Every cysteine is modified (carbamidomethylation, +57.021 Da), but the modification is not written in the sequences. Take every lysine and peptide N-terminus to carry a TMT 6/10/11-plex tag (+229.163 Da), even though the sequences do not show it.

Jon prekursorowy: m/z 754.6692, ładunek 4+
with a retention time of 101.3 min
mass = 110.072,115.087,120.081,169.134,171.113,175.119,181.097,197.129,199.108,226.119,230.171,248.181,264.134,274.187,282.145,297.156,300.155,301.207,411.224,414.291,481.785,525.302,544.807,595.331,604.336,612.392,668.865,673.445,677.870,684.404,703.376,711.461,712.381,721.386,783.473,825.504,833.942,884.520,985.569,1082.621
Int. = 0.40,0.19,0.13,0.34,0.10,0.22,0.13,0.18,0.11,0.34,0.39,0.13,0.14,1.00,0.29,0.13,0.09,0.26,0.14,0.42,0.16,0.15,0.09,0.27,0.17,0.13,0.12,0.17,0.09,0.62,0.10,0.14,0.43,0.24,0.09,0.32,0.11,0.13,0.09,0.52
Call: AIPTVNHSGTFSPQAPVPTTVPVVDVR 0.99
Modified residues: only the fixed ones; Chemical formula: C133[13C]4H220N35[15N]O40; Precursor error: +2.8 ppm; Protein match: Serine/threonine-protein kinase N2 (PKN2, Q16513); Residues: 524-550; Measured neutral mass: 3014.648 Da; Residues the ladder does not order: P3-T4, G9-T10, P13-Q14, A15-V17, P22-D25
Annotated peaks: {"immonium H": 110.072, "immonium F": 120.081, "internal PV-CO": 169.134, "internal PT-CO": 171.113, "y1": 175.119, "internal PT-H2O": 181.097, "internal PV": 197.129, "internal PT": 199.108, "internal PQ": 226.119, "whole tag": 230.171, "y2": 274.187, "internal PTT-H2O": 282.145, "internal PQA": 297.156, "internal PTT": 300.155, "b1": 301.207, "internal PVVD": 411.224, "b2": 414.291, "b7^2": 481.785, "b8^2": 525.302, "b9-H2O^2": 544.807, "b10-H2O^2": 595.331, "b10^2": 604.336, "b4": 612.392, "b11-H2O^2": 668.865, "b11^2": 677.870, "y6": 684.404, "b5": 711.461, "b12-H2O^2": 712.381, "b12^2": 721.386, "y7": 783.473, "b6": 825.504, "b14^2": 833.942, "y8": 884.520, "y9": 985.569, "y10": 1082.621}

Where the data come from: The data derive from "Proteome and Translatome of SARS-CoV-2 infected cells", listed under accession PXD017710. Sample organism: Homo sapiens. The enzyme used for digestion was trypsin. MS instrument: Q Exactive HF | fragmentation: HCD.